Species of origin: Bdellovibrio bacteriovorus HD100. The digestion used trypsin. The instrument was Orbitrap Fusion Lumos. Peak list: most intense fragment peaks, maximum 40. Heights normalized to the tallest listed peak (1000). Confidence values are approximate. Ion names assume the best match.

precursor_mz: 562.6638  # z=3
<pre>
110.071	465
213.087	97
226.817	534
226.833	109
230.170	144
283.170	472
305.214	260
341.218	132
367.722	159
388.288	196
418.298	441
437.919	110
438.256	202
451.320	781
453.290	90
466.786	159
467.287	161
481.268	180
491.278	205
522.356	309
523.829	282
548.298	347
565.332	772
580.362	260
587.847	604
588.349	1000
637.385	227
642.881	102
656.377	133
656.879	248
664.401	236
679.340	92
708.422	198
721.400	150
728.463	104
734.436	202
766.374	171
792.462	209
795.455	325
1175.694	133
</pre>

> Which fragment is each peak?
mz,ion
451.320,y1 +K(tmtpro)
580.362,y2 +E
708.422,y4 +GA
795.455,y5 +S
418.298,b1 +(tmtpro)-L
565.332,b2 +M(ox)
664.401,b3 +V
792.462,b4 +Q
728.463,b4-CH4SO
305.214,intact tag

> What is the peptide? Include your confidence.
(tmtpro)-LM(ox)VQVSGAEK(tmtpro) - 0.99